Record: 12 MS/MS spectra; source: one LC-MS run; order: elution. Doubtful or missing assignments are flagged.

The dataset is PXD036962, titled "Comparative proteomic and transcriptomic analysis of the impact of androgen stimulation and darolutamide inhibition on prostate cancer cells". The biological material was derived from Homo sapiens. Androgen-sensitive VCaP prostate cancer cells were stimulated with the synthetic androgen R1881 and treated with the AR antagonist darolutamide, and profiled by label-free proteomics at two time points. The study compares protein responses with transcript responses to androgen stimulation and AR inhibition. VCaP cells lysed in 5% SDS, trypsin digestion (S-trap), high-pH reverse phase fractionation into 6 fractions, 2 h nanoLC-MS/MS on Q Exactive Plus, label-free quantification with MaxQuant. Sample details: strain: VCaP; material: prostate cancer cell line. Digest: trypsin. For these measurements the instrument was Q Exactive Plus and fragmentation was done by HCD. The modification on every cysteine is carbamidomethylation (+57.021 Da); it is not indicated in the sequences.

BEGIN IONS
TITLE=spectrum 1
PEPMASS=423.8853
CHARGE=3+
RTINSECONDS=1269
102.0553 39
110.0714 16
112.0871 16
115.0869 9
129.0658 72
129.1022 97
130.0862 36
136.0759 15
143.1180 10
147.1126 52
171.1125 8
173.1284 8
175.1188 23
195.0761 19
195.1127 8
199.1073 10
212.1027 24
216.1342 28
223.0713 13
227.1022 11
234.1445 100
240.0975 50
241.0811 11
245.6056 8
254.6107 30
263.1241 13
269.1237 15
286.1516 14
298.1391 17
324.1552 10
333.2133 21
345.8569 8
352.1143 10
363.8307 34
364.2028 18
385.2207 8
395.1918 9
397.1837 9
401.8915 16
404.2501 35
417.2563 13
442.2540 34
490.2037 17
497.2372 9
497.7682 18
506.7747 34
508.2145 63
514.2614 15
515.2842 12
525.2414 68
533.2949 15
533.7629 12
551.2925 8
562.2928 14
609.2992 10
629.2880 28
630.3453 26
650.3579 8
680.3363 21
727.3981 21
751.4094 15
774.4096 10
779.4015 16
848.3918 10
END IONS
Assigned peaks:
147.1126: y(1)
234.1445: y(2)
333.2133: y(3)
404.2501: y(4)
533.2949: y(5)
630.3453: y(6)
727.3981: y(7)
364.2028: y(7)²⁺
442.2540: y(8)²⁺
506.7747: y(9)²⁺
129.1022: y(1)-H2O
130.0862: y(1)-NH3
216.1342: y(2)-H2O
515.2842: y(5)-H2O
497.7682: y(9)-H2O²⁺
562.2928: y(10)-NH3²⁺
240.0975: b(2)-H2O
241.0811: b(2)-NH3
525.2414: b(4)-H2O
263.1241: b(4)-H2O²⁺
848.3918: b(7)-H2O
102.0553: a(1)
143.1180: int AV-CO
171.1125: int AV
195.1127: int PP
199.1073: int PE-CO
227.1022: int PE
286.1516: int ER
298.1391: int PEA
324.1552: int PPE
395.1918: int PPEA
112.0871: R-NH3 immonium
Peptide: EQERPPEAVSK (near certain)
Modifications: none
Bond coverage: 9 of 10

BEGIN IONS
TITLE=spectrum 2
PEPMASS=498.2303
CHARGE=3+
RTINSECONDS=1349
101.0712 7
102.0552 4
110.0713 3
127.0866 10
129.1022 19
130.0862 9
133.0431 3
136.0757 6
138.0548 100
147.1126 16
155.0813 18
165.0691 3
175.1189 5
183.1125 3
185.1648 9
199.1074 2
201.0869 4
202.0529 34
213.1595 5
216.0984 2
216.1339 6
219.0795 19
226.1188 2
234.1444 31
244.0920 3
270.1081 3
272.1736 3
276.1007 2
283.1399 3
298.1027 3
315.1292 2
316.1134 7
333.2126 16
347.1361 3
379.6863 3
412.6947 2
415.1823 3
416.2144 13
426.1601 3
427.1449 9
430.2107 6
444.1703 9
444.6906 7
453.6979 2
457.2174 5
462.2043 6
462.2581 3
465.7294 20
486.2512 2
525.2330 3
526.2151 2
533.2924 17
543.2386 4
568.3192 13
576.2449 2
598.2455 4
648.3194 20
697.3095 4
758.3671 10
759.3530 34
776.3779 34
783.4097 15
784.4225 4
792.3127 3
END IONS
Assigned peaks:
147.1126: y(1)
416.2144: y(4)
576.2449: y(5)
792.3127: y(7)
486.2512: b(4)
129.1022: y(1)-H2O
130.0862: y(1)-NH3
101.0712: Q immonium
102.0552: E immonium
133.0431: C(cam) immonium
Peptide: KEDLSQDTCPGDK (very likely)
Modifications: only the fixed ones
Bond coverage: 5 of 12
Further peaks fit a co-eluting peptide: AM[+15.9949]QDAEVSK/2 at m/z 497.73, with b(2) 219.0795, y(2) 234.1444, y(3) 333.2126, b(3) 347.1361, y(4) 462.2581, y(5) 533.2924, y(6) 648.3194, y(7) 776.3779

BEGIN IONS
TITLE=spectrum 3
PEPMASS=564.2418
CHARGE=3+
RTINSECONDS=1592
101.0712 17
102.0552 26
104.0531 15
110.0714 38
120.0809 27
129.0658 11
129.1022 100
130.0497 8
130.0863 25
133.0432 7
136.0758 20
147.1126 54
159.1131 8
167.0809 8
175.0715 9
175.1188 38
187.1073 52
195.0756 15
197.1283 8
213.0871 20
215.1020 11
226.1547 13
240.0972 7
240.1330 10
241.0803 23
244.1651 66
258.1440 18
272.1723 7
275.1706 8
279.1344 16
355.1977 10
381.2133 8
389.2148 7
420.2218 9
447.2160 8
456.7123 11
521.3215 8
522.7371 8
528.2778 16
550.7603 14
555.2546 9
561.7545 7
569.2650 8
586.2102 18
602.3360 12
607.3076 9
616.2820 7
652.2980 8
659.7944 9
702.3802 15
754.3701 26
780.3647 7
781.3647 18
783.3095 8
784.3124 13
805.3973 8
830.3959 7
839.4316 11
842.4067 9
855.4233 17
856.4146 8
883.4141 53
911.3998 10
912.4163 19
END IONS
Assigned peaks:
147.1126: y(1)
275.1706: y(2)
389.2148: y(3)
702.3802: y(6)
839.4316: y(7)
420.2218: y(7)²⁺
550.7603: y(9)²⁺
616.2820: y(10)²⁺
659.7944: y(11)²⁺
129.1022: y(1)-H2O
130.0863: y(1)-NH3
258.1440: y(2)-NH3
240.0972: b(2)-H2O
241.0803: b(2)-NH3
586.2102: b(10)-H2O²⁺
101.0712: a(1)
102.0552: E immonium
104.0531: M immonium
110.0714: H immonium
133.0432: C(cam) immonium
Peptide: QEDSMCTHAEINQK (near certain)
Modifications: only the fixed ones
Bond coverage: 8 of 13

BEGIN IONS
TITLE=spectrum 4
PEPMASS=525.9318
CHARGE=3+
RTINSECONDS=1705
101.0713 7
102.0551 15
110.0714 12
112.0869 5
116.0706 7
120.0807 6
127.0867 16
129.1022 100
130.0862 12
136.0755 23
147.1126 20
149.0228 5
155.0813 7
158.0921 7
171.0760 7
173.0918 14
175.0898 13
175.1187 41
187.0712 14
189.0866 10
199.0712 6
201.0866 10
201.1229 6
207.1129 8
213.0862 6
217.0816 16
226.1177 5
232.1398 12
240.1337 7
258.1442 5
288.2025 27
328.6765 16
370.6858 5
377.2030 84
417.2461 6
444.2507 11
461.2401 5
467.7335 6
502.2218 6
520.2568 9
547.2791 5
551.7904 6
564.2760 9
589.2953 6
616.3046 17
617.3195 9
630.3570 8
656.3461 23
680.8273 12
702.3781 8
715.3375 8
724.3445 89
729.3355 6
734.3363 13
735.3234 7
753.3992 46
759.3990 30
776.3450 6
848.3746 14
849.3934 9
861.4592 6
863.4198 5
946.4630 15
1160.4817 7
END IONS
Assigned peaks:
175.1187: y(1)
288.2025: y(2)
417.2461: y(3)
617.3195: y(5)
946.4630: y(8)
551.7904: y(9)²⁺
616.3046: y(10)²⁺
680.8273: y(11)²⁺
724.3445: y(12)²⁺
173.0918: b(3)²⁺
158.0921: y(1)-NH3
715.3375: y(12)-H2O²⁺
520.2568: prec-NH3³⁺
502.2218: int SEER
102.0551: E immonium
112.0869: R-NH3 immonium
Peptide: KSEERPMTAEELR (near certain)
Modifications: none
Bond coverage: 9 of 12

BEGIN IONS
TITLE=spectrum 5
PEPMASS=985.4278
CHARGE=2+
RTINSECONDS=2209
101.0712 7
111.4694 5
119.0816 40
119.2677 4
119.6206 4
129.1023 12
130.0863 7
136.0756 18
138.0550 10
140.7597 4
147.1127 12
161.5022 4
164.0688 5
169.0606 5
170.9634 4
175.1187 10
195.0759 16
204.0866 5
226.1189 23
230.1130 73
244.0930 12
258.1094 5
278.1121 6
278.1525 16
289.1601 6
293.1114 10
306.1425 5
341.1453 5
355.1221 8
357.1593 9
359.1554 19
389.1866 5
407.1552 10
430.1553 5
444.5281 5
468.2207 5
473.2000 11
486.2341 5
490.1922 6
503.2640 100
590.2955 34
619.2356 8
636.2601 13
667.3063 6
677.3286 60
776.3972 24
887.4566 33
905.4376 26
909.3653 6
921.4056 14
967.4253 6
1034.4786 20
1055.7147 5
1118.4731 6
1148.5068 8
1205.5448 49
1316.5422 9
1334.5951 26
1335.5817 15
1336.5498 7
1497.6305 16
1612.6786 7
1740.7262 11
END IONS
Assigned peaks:
147.1127: y(1)
278.1525: y(2)
503.2640: y(4)
590.2955: y(5)
677.3286: y(6)
776.3972: y(7)
905.4376: y(8)
1034.4786: y(9)
1205.5448: y(11)
1334.5951: y(12)
1740.7262: y(15)
230.1130: b(2)
359.1554: b(3)
473.2000: b(4)
636.2601: b(5)
129.1023: y(1)-H2O
130.0863: y(1)-NH3
389.1866: y(3)-NH3
486.2341: y(4)-NH3
341.1453: b(3)-H2O
619.2356: b(5)-NH3
226.1189: int PQ
244.0930: int EN
258.1094: int QE
278.1121: int NY
293.1114: int YE
357.1593: int PQM
407.1552: int ENY
430.1553: int EGNE
101.0712: Q immonium
136.0756: Y immonium
Peptide: TQENYEGNEEVSSPQMK (near certain)
Modifications: none
Bond coverage: 13 of 16

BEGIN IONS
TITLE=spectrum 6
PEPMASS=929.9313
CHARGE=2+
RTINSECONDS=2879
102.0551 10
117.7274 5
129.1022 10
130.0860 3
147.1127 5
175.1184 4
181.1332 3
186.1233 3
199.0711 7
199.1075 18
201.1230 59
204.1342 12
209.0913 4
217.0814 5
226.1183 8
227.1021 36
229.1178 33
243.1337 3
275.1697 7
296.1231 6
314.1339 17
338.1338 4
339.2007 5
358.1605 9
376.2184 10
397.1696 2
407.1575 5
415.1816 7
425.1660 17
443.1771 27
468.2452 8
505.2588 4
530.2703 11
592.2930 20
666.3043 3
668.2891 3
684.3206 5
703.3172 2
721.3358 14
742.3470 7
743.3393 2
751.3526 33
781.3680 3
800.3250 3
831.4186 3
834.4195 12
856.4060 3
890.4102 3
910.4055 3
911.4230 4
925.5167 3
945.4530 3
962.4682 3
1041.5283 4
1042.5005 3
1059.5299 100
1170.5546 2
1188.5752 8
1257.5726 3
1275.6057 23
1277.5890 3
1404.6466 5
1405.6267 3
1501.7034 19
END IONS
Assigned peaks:
147.1127: y(1)
204.1342: y(2)
275.1697: y(3)
376.2184: y(4)
505.2588: y(5)
592.2930: y(6)
721.3358: y(7)
834.4195: y(8)
1059.5299: y(10)
530.2703: y(10)²⁺
1188.5752: y(11)
1275.6057: y(12)
1404.6466: y(13)
1501.7034: y(14)
751.3526: y(14)²⁺
229.1178: b(2)
358.1605: b(3)
800.3250: b(7)
129.1022: y(1)-H2O
130.0860: y(1)-NH3
186.1233: y(2)-H2O
945.4530: y(9)-NH3
1041.5283: y(10)-H2O
1042.5005: y(10)-NH3
1170.5546: y(11)-H2O
742.3470: y(14)-H2O²⁺
201.1230: a(2)
199.0711: int ES-H2O
199.1075: int EP-CO
209.0913: int EP-H2O
217.0814: int ES
226.1183: int PQ
227.1021: int EP
243.1337: int LE
296.1231: int PES-H2O
314.1339: int PES
339.2007: int PQL
443.1771: int EPES
468.2452: int EPQL
668.2891: int PESEPQ
684.3206: int PQLESE
102.0551: E immonium
Peptide: DLEPESEPQLESETAGK (near certain)
Modifications: none
Bond coverage: 14 of 16

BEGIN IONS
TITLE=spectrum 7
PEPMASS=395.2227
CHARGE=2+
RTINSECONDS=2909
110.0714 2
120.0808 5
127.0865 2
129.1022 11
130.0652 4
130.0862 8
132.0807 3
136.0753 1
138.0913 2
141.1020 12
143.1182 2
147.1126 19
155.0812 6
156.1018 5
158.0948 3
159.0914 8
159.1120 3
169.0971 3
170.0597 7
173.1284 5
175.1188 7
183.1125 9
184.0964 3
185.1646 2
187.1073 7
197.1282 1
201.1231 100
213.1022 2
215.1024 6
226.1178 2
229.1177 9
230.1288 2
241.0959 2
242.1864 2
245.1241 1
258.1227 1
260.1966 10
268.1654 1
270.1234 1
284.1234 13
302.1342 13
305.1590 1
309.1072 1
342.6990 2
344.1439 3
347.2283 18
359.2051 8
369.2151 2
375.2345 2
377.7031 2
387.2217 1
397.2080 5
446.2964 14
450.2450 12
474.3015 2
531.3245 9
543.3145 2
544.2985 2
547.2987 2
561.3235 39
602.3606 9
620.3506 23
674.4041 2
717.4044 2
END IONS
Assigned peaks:
147.1126: y(1)
260.1966: y(2)
347.2283: y(3)
446.2964: y(4)
561.3235: y(5)
674.4041: y(6)
229.1177: b(2)
344.1439: b(3)
129.1022: y(1)-H2O
130.0862: y(1)-NH3
242.1864: y(2)-H2O
543.3145: y(5)-H2O
544.2985: y(5)-NH3
201.1231: a(2)
159.1120: int VS-CO
187.1073: int VS
215.1024: int DV
284.1234: int DVS-H2O
302.1342: int DVS
Peptide: DLDVSIK (near certain)
Modifications: none
Bond coverage: 6 of 6
Further peaks fit a co-eluting peptide: APGLGAFR/2 at m/z 394.72, with b(2) 169.0971, y(1) 175.1188, b(3) 226.1178, y(4) 450.2450, y(6) 620.3506, y(7) 717.4044

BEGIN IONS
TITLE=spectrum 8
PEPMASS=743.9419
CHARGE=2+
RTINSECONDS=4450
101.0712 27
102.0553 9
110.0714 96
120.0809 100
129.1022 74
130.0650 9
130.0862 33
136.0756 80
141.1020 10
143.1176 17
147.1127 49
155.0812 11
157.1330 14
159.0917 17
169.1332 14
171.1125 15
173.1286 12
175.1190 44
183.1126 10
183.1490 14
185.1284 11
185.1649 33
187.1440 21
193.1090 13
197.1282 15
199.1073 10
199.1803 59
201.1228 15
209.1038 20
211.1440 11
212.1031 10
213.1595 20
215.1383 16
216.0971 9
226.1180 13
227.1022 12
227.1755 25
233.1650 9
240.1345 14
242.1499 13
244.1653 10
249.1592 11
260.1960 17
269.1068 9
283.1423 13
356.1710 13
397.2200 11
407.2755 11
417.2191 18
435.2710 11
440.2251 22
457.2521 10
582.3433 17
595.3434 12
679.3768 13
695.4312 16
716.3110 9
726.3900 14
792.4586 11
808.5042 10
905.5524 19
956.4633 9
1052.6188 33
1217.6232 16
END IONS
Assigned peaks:
147.1127: y(1)
260.1960: y(2)
679.3768: y(5)
792.4586: y(6)
905.5524: y(7)
1052.6188: y(8)
595.3434: y(9)²⁺
227.1755: b(2)
435.2710: b(4)
582.3433: b(5)
695.4312: b(6)
808.5042: b(7)
129.1022: y(1)-H2O
130.0862: y(1)-NH3
199.1803: a(2)
407.2755: a(4)
157.1330: int IA-CO
185.1284: int IA
209.1038: int AH
242.1499: int IQ
356.1710: int AHF
101.0712: Q immonium
110.0714: H immonium
120.0809: F immonium
136.0756: Y immonium
Peptide: IIAHFLIQQYLK (near certain)
Modifications: none
Bond coverage: 8 of 11

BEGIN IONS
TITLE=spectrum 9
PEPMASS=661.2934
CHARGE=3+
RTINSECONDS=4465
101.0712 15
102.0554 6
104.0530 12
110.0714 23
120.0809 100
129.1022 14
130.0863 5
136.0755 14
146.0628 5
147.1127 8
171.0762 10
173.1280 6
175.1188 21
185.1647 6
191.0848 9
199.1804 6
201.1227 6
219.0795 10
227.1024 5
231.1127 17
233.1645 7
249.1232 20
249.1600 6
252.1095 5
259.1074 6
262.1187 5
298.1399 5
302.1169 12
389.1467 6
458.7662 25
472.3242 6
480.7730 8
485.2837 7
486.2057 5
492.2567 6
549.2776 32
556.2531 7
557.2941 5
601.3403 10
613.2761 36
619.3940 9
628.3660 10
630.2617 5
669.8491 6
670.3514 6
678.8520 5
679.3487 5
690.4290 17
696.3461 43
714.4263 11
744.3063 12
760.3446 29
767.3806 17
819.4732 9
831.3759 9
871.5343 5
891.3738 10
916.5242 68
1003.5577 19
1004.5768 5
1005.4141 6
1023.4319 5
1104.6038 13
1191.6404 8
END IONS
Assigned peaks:
175.1188: y(1)
556.2531: y(4)
613.2761: y(5)
760.3446: y(6)
831.3759: y(7)
1023.4319: b(8)
492.2567: y(4)-CH4SO
549.2776: y(5)-CH4SO
298.1399: y(5)-H2O²⁺
696.3461: y(6)-CH4SO
767.3806: y(7)-CH4SO
259.1074: b(2)-H2O
630.2617: b(5)-H2O
744.3063: b(6)-H2O
891.3738: b(7)-H2O
1005.4141: b(8)-H2O
102.0554: a(1)
249.1232: a(2)
486.2057: int SFHN
101.0712: Q immonium
104.0530: M immonium
110.0714: H immonium
120.0809: F immonium
Peptide: EFSFHNFNQAFGFM[+15.9949]SR (very likely)
Modifications: oxidation on M14
Bond coverage: 6 of 15

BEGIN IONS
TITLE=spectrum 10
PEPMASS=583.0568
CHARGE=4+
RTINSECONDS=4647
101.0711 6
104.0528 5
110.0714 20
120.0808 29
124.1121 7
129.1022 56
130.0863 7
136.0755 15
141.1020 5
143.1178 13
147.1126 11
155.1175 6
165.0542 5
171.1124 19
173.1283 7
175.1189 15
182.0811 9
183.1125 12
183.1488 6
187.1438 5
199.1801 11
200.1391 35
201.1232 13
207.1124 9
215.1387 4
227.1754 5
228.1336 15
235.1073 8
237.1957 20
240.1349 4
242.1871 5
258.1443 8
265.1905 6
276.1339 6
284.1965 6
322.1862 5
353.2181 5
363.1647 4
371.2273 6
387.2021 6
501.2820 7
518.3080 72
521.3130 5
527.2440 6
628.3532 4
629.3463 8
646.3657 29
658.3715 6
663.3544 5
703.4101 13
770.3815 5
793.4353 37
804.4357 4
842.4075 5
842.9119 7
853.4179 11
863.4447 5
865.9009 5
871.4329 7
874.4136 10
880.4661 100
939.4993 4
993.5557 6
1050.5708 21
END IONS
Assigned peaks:
147.1126: y(1)
521.3130: y(4)
658.3715: y(5)
874.4136: y(16)²⁺
228.1336: b(2)
129.1022: y(1)-H2O
130.0863: y(1)-NH3
242.1871: y(2)-H2O
865.9009: y(16)-NH3²⁺
200.1391: a(2)
104.0528: M immonium
110.0714: H immonium
120.0808: F immonium
Peptide: NLILKPGGSLDGMDM[+15.9949]LHNFLK (toss-up) or NLILKPGGSLDGM[+15.9949]DMLHNFLK (long shot)

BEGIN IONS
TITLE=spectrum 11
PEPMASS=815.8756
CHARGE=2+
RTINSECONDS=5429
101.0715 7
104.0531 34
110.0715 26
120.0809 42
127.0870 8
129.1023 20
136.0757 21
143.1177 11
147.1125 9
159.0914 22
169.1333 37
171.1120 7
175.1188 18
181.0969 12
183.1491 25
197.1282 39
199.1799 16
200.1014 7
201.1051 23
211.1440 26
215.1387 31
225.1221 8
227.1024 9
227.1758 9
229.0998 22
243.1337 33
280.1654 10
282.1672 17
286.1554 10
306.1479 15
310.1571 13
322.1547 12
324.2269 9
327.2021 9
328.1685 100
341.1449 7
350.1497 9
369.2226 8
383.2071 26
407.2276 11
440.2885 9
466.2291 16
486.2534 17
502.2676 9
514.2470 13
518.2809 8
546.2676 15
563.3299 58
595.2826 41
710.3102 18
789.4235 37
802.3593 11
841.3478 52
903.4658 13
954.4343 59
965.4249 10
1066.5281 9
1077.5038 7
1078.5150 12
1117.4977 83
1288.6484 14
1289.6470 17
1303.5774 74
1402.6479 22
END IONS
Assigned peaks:
175.1188: y(1)
595.2826: y(5)
710.3102: y(6)
841.3478: y(7)
954.4343: y(8)
1117.4977: y(9)
1303.5774: y(10)
1402.6479: y(11)
229.0998: b(2)
328.1685: b(3)
514.2470: b(4)
310.1571: b(3)-H2O
201.1051: a(2)
486.2534: a(4)
169.1333: int PV-CO
197.1282: int PV
286.1554: int VW
322.1547: int WY-CO
350.1497: int WY
383.2071: int PVW
546.2676: int PVWY
104.0531: M immonium
120.0809: F immonium
136.0757: Y immonium
159.0914: W immonium
Peptide: MPVWYIMDEFGSR (near certain)
Modifications: none
Bond coverage: 8 of 12

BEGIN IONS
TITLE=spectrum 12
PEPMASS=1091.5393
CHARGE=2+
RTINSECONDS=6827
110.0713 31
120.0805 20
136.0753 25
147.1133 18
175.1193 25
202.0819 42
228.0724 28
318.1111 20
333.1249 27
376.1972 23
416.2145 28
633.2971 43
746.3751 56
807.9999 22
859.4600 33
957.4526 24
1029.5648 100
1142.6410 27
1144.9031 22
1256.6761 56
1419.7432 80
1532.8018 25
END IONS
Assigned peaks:
175.1193: y(1)
376.1972: y(3)
633.2971: y(5)
746.3751: y(6)
859.4600: y(7)
1029.5648: y(9)
1142.6410: y(10)
1256.6761: y(11)
1419.7432: y(12)
202.0819: b(2)
333.1249: b(3)
318.1111: int MAD
136.0753: Y immonium
Peptide: SNMADMLYNLGLLLQENSR (near certain)
Modifications: none
Bond coverage: 11 of 18